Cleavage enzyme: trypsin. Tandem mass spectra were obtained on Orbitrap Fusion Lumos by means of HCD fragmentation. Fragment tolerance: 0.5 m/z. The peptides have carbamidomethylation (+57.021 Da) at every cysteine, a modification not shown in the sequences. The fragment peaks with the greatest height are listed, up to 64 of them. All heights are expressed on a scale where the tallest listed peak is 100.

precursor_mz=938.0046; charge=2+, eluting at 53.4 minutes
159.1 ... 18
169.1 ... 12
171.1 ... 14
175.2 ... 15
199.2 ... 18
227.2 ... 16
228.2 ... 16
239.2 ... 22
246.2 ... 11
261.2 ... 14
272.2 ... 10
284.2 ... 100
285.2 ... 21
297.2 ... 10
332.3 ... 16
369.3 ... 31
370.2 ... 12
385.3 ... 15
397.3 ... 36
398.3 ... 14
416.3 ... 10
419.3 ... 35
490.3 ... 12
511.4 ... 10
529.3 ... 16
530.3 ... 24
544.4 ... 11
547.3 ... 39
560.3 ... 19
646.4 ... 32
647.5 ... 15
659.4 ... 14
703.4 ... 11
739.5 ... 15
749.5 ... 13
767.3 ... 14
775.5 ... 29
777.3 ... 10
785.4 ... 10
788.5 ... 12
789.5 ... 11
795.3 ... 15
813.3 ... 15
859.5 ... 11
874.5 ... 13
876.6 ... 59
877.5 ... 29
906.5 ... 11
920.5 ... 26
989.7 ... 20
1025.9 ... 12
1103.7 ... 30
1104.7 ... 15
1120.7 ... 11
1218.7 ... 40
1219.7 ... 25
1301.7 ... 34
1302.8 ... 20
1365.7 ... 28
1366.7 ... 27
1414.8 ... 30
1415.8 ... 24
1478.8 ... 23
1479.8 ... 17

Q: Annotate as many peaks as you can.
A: 332.3 is y3, 419.3 is y4, 547.3 is y5, 646.4 is y6, 775.5 is y7, 876.6 is y8, 989.7 is y9, 1103.7 is y10, 1218.7 is y11, 1365.7 is y12, 1478.8 is y13, 171.1 is b2, 284.2 is b3, 397.3 is b4, 529.3 is y5-H2O, 530.3 is y5-NH3, 859.5 is y8-NH3, 369.3 is a4, 647.5 is y6 13C, 877.5 is y8 13C, 1104.7 is y10 13C, 1219.7 is y11 13C, 1366.7 is y12 13C, 1479.8 is y13 13C

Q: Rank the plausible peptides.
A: IGIILM[Oxidation]DNITEVQSGQK (0.99)

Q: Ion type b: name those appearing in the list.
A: b2, b3 and b4.

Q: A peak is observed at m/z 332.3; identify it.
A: The signal at m/z 332.3 corresponds to y3, namely the last 3 residues (GQK), charge 1+.